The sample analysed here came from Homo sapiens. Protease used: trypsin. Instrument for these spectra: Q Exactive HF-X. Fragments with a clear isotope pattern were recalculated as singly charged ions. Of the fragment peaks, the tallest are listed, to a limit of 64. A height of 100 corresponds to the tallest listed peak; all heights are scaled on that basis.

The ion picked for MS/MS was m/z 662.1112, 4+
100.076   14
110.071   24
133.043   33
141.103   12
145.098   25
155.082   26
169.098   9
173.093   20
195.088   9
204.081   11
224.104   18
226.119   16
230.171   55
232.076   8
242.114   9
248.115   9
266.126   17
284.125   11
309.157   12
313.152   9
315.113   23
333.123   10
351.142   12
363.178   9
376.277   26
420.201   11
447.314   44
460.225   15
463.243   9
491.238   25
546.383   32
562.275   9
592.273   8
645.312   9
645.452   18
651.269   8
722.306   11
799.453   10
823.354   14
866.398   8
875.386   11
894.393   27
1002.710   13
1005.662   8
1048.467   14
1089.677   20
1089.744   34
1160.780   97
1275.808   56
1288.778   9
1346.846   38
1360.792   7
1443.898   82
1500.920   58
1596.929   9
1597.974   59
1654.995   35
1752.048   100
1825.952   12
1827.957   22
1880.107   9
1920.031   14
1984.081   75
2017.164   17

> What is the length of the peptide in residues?
23 residues in total.

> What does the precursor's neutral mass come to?
2644.416 Da, which is the difference m/z − 1.00728 multiplied by 4.

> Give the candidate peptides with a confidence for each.
ATC(+57.02)APQHGAPGPGPADASK(+229.16)VVAK(+229.16)
Confidence: 0.99

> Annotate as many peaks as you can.
376.277  y1
447.314  y2
546.383  y3
645.452  y4
1002.710  y5
1089.744  y6
1160.780  y7
1275.808  y8
1346.846  y9
1443.898  y10
1500.920  y11
1597.974  y12
1654.995  y13
1752.048  y14
1880.107  y16
2017.164  y17
173.093  b2
333.123  b3
823.354  b8
894.393  b9
1048.467  b11
155.082  b2-H2O
315.113  b3-H2O
145.098  a2
866.398  a9
141.103  internal AP-CO
169.098  internal AP
195.088  internal HG
204.081  internal C(+57.02)A-CO
226.119  internal PQ
232.076  internal C(+57.02)A
266.126  internal QH
284.125  internal PAD
309.157  internal PGPG
363.178  internal PQH
420.201  internal PQHG
491.238  internal PQHGA
799.453  internal PADASK(+229.16)
110.071  imm. H
133.043  imm. C(cam)
230.171  intact tag

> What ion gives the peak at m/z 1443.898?
m/z: 1443.898 | Ion: y10 | Description: the last 10 residues (PADASKVVAK), charge 1+

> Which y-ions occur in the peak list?
y1, y2, y3, y4, y5, y6, y7, y8, y9, y10, y11, y12, y13, y14, y16 and y17.

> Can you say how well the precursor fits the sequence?
Referenced to the computed m/z of 662.1113, the error is -0.2 ppm.

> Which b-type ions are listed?
b2, b3, b8, b9 and b11.